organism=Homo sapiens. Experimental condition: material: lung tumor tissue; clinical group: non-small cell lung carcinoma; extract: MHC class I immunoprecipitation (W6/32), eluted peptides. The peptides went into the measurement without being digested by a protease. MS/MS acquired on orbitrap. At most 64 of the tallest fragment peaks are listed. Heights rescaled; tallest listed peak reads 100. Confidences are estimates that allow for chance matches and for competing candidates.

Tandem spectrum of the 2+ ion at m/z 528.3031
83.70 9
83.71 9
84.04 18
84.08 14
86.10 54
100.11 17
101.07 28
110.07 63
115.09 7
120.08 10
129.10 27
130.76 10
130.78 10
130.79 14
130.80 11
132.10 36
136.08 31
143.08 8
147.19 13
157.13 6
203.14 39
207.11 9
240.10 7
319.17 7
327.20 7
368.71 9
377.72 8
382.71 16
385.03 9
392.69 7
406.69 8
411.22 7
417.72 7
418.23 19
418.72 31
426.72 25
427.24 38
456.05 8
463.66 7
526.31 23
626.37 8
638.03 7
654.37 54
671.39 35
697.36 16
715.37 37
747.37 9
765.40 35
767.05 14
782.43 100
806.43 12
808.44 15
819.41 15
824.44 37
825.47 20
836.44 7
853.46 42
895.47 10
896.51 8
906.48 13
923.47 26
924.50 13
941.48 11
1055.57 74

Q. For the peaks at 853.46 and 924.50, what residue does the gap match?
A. The spacing comes out at 71.04. That corresponds to alanine (A), residue mass 71.04.

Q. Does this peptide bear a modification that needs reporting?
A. No, none to report.

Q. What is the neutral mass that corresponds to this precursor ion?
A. Multiplying (m/z − 1.00728) by 2 gives a neutral mass of 1054.592 Da.

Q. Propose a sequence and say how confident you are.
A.
* QRLQQQAAL, probability 99%

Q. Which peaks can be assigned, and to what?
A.
imm Q-NH3	84.04
imm L/I	86.10
a1	101.07
internal-AA-CO	115.09
y1	132.10
internal-AA	143.08
y2	203.14
b5-NH3++	319.17
b6-H2O++	382.71
b7-H2O++	418.23
b7-NH3++	418.72
b7++	427.24
b4	526.31
a5	626.37
b5	654.37
b6-NH3	765.40
b6	782.43
a7	825.47
b7-NH3	836.44
b7	853.46
a8	896.51
b8	924.50

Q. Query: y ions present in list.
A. y1 and y2.

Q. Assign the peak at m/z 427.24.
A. Peak m/z 427.24 -> b7++: the first 7 residues (QRLQQQA), charge 2+.